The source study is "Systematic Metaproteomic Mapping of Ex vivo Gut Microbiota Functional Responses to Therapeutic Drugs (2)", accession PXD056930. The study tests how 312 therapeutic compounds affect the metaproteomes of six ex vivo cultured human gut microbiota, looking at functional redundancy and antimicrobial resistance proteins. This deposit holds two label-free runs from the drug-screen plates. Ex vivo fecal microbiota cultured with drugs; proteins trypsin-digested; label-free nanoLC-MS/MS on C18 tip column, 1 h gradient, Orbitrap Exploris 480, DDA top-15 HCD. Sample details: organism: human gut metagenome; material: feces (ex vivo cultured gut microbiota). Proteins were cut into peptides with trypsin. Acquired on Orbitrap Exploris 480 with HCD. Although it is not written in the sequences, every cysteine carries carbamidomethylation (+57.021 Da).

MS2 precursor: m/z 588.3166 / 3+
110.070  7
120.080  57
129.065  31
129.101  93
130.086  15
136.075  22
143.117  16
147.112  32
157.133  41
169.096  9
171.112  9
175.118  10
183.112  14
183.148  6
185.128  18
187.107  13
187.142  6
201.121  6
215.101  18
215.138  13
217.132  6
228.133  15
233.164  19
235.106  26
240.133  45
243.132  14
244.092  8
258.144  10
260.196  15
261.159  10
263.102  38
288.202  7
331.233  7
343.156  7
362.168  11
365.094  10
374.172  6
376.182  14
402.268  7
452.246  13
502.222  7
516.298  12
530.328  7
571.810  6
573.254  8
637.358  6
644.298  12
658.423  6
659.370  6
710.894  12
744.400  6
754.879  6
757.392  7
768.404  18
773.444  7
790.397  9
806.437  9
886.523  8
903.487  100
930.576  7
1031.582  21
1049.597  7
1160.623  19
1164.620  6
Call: GAVDFIEKPFEQAALK
Probability correct: 99%
Modified residues: none
Chemical formula: C82H127N19O24
Monoisotopic mass: 1761.9301 Da
Explained intensity: 81%
Bond coverage: 14 of 15
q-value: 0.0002
Neutral mass: 1761.928 Da
Residues whose order the peaks leave open: G1-A2
Peak annotations:
y1: 147.112
y2: 260.196
y3: 331.233
y4: 402.268
y5: 530.328
y6: 659.370
y7: 806.437
y8: 903.487
y8 2+: 452.246
y9: 1031.582
y9 2+: 516.298
y10: 1160.623
y11 2+: 637.358
y12 2+: 710.894
y13 2+: 768.404
b2: 129.065
b3: 228.133
b4: 343.156
y1-H2O: 129.101
y1-NH3: 130.086
y10-H2O 2+: 571.810
internal-AV-CO: 143.117
internal-AL-CO: 157.133
internal-AV: 171.112
internal-AL: 185.128
internal-VD-CO: 187.107
internal-VD: 215.101
internal-IE-CO: 215.138
internal-FI-CO: 233.164
internal-DF-CO: 235.106
internal-EK-H2O: 240.133
internal-IE: 243.132
internal-EK: 258.144
internal-FI: 261.159
internal-DF: 263.102
internal-VDF: 362.168
internal-DFI: 376.182
internal-PFEQAA: 644.298
imm. F: 120.080